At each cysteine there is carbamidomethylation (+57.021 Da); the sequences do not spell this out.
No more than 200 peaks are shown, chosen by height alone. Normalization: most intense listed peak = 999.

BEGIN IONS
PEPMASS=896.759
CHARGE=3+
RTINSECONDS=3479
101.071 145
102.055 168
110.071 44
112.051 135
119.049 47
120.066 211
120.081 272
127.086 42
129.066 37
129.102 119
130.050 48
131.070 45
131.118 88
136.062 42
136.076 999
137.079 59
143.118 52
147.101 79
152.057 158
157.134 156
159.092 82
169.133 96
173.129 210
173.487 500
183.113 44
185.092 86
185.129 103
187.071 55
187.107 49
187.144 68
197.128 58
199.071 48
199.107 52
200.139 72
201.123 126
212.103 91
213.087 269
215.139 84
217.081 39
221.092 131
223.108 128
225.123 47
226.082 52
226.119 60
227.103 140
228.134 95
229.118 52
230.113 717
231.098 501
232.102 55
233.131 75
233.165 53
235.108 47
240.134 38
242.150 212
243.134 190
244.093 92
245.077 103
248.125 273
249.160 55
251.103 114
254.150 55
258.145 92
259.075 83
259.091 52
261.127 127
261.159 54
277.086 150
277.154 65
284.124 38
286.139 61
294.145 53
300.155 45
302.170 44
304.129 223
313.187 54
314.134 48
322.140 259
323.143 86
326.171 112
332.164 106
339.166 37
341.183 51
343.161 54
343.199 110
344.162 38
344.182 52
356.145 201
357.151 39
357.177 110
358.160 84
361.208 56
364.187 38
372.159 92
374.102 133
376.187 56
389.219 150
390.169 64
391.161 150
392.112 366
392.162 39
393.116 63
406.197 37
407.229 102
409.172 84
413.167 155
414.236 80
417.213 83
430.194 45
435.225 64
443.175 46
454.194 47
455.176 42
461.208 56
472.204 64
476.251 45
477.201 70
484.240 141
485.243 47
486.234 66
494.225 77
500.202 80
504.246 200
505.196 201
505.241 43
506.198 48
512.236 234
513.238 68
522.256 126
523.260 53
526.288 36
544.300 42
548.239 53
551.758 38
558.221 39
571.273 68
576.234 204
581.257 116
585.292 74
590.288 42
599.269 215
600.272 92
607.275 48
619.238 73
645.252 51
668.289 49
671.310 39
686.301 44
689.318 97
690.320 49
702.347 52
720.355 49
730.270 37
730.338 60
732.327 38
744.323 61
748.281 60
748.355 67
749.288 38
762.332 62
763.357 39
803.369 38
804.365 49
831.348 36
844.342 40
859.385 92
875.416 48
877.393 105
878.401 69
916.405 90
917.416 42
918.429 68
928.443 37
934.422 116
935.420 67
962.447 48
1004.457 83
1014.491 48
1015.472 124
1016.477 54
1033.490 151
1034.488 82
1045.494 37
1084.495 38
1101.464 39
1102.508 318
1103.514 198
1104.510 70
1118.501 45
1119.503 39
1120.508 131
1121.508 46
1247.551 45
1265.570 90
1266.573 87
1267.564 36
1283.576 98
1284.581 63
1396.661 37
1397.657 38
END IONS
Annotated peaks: imm Y = 136.076 | y2-18 = 230.113 | y2-17 = 231.098 | DEM(ox) internal = 392.112 | b11-18 = 1102.508 | y2 = 248.125 | b3 = 322.140 | PEEGV internal = 512.236 | b3-18 = 304.129 | PEEGVS internal = 599.269 | y1 = 120.066 | PEE internal = 356.145 | LDEM(ox) internal = 505.196 | b5-18 = 504.246 | b11-18 M+1 = 1103.514 | y1-18 = 102.055 | PEEG internal = 413.167 | b10 = 1033.490 | imm Q = 101.071 | DEM(ox)-18 internal = 374.102 | b11 = 1120.508 | b2 = 221.092 | b5 = 522.256 | b10-18 = 1015.472 | b9 = 934.422 | y3-18 = 343.199 | LEN internal = 357.177 | M(ox)IA internal = 332.164 | b8 = 877.393 | a4 = 407.229 | b12 = 1283.576 | EM(ox)I-18 internal = 372.159 | b8-18 = 859.385 | PEEGVS internal M+1 = 600.272 | b9-18 = 916.405 | b12-18 = 1265.570 | b12-18 M+1 = 1266.573 | b3 M+1 = 323.143 | LDE internal = 358.160 | b4-18 = 417.213 | b10 M+1 = 1034.488 | y4-18 = 414.236 | b11-18 M+2 = 1104.510 | b8 M+1 = 878.401 | y8-18 = 918.429 | PEEGV internal M+1 = 513.238 | b9 M+1 = 935.420 | b7 = 748.355 | EM(ox)I internal = 390.169 | b4 = 435.225 | ENLD internal = 472.204 | b12 M+1 = 1284.581 | DEM(ox) internal M+1 = 393.116 | EGV internal = 286.139 | b7-18 = 730.338 | imm Y M+1 = 137.079 | EM(ox)IA internal = 461.208 | y3 = 361.208 | y2-17 M+1 = 232.102 | NLD internal = 343.161 | ALQ internal = 313.187 | b10-18 M+1 = 1016.477 | a3 = 294.145 | b5 M+1 = 523.260 | y3-17 = 344.182 | a7 = 720.355 | LDEM(ox) internal M+1 = 506.198 | SPE internal = 314.134 | b11 M+1 = 1121.508 | SPEE internal = 443.175 | TIS internal = 302.170 | b9-18 M+1 = 917.416 | PEE internal M+1 = 357.151 | b13 M+1 = 1397.657 | SYL internal = 364.187 | b13 = 1396.661 | LEN-18 internal = 339.166 | YLE internal = 406.197
Interpretation: YGTISPEEGVSYLENLDEM(ox)IALQT, probability 0.99
Modifications: oxidation on M19
Theoretical neutral mass: 2687.2524 Da
Intensity explained: 51%
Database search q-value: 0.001
Protein's organism: Homo sapiens
Neutral mass: 2687.255 Da
Specificity: one end was not made by the enzyme

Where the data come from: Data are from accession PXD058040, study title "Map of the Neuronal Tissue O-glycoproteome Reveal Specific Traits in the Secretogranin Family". The material is from Homo sapiens. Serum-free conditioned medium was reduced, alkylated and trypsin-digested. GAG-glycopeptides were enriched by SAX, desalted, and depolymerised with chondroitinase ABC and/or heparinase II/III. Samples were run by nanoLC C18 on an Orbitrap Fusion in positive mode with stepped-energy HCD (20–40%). Sample details: strain: SH-SY5Y; material: conditioned culture medium (secretome); genotype: wild type; medium: serum-free RPMI. Proteolytic enzyme: trypsin. Instrument: Orbitrap Fusion, HCD.